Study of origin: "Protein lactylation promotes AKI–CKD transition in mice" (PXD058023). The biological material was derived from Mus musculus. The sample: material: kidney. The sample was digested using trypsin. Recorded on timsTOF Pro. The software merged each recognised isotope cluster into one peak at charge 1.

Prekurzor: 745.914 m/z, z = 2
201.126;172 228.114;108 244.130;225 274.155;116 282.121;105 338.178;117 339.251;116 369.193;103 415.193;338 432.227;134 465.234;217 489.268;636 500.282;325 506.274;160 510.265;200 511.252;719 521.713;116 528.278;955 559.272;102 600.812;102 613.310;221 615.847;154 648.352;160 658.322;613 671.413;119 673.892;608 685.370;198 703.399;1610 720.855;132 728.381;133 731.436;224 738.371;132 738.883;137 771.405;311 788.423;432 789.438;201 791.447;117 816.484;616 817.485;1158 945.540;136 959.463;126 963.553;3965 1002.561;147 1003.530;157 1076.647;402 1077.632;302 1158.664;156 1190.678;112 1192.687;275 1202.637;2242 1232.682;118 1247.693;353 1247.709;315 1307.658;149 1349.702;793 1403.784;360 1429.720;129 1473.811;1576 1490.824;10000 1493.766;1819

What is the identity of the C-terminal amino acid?
Lysine, K.

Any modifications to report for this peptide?
Yes, it is modified: hydroxyisobutyrylation on K9.

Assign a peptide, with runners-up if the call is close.
1) SGVGNIFIK[hydroxyisobutyryl]NLDK, probability 90%

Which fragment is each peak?
244.130 b_3
415.193 b_5
432.227 internal GNIF
489.268 y_4
500.282 a_6
510.265 b_6-H2O
511.252 b_6-NH3
528.278 b_6
615.847 y_10-NH3(2+)
658.322 b_7-NH3
673.892 y_11(2+)
703.399 y_5
771.405 b_8-NH3
788.423 b_8
816.484 y_6
945.540 y_7-H2O
963.553 y_7
1002.561 b_9
1076.647 y_8
1190.678 y_9
1247.693 y_10
1403.784 y_12
1490.824 precursor